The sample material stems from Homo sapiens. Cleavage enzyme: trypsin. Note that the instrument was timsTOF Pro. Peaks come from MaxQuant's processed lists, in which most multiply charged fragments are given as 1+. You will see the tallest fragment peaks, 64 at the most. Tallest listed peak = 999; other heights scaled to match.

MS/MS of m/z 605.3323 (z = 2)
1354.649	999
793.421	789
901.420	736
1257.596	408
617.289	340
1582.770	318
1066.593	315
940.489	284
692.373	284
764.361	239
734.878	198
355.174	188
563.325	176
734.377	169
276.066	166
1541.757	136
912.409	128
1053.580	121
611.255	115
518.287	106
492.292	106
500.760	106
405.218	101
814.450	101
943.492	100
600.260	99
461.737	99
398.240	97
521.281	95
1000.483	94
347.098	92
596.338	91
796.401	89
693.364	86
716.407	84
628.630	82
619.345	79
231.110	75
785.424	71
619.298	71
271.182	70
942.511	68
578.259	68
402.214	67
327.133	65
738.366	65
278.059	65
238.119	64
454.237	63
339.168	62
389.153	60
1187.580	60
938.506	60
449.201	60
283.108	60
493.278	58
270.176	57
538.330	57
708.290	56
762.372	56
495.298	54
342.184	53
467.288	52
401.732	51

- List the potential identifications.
  #1 GVIFTEAFVAR (99%)

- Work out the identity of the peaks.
  b_3 (270.18), int. FTEA (449.20), y_8-H2O 2+ (461.74), y_4 (492.29), y_9-H2O 2+ (518.29), y_5 (563.33), precursor-H2O 2+ (596.34), y_6 (692.37), y_7 (793.42), y_8 (940.49), y_9 (1053.58)

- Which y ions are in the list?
  y4, y5, y6, y7, y8 and y9.

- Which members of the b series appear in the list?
  b3.